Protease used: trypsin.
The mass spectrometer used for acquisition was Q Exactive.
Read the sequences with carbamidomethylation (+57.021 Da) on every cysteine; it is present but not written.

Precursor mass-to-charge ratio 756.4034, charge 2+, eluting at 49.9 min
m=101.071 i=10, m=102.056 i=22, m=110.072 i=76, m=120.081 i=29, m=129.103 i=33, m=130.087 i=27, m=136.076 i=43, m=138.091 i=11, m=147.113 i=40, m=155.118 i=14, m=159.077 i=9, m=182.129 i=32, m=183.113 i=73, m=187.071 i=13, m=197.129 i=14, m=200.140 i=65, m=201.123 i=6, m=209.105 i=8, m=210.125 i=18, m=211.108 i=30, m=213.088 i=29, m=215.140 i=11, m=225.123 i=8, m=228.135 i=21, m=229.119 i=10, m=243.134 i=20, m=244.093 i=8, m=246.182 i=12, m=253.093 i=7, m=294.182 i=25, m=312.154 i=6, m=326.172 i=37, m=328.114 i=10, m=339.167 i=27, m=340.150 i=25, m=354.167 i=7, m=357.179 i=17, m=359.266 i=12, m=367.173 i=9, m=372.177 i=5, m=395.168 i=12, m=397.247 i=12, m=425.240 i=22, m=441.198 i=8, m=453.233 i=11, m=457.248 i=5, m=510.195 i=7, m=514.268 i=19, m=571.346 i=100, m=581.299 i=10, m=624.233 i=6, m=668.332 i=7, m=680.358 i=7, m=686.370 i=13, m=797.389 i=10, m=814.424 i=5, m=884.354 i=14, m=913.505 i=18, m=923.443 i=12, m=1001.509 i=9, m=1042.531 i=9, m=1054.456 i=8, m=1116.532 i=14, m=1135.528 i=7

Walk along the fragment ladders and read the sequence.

The precursor ion at m/z 756.4034 carries charge 2+, so its neutral mass is 1510.792 Da.

y ladder, starting at 19.018 for water plus a proton, read from the C-terminus:
y1 147.113: +128.095 = K
y2 246.182: +99.069 = V
y3 359.266: +113.084 = L/I
y5 571.346: +212.080 = a gap (could be D + P, in either order)
y6 686.370: +115.024 = D
y7 814.424: +128.054 = Q
y8 913.505: +99.081 = V
y9 1042.531: +129.026 = E
Step from the final y ion to the whole peptide (MH+): 469.27 = an unread stretch

The b-ion series, read from the N-terminus, with a start of 1.007 (one proton):
b2 228.135: +227.128 = a gap (could be A + R, or L/I + N, or Q + V, in either order)
b3 357.179: +129.044 = E

The complement of y 1042.531 lies 113.10 from b 357.179: L/I

That gives <gap 227.128>ELEVQD<gap 212.080>LVK; these steps do not settle the rest. Leu and Ile weigh the same, so both are written L.

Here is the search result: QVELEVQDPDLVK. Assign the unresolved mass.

QV accounts for the 227.128 gap (calc. 227.127).
PD accounts for the 212.080 gap (calc. 212.080).
The whole peptide comes to 1510.788 Da, against 1510.792 measured.

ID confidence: 99%
Fragment annotation: {"571.35": "y5", "200.14": "a2", "147.11": "y1", "326.17": "int PDL", "129.10": "y1-H2O", "211.11": "b2-NH3", "213.09": "int DP", "339.17": "b3-H2O", "130.09": "y1-NH3", "340.15": "b3-NH3", "102.06": "imm E", "425.24": "int PDLV", "228.14": "b2", "243.13": "int EL", "913.51": "y8", "210.13": "b2-H2O", "357.18": "b3", "686.37": "y6", "923.44": "b8-H2O", "246.18": "y2", "359.27": "y3", "453.23": "b4-NH3", "215.14": "int EL-CO", "328.11": "int DPD", "229.12": "int VE", "581.30": "b5-H2O", "101.07": "a1", "1042.53": "y9", "225.12": "int EL-H2O", "441.20": "int DPDL", "244.09": "int QD", "354.17": "int ELE-H2O", "680.36": "b6-H2O", "1135.53": "b10-H2O", "201.12": "int VE-CO", "814.42": "y7", "457.25": "y8++", "372.18": "int ELE"}
Probable co-eluting peptide: DAAHDGGPYIGYFK [z=2] - b2 187.07, y2 294.18, b4 395.17, b5 510.20, y4 514.27, b9 884.35, y9 1001.51, b11 1054.46, y10 1116.53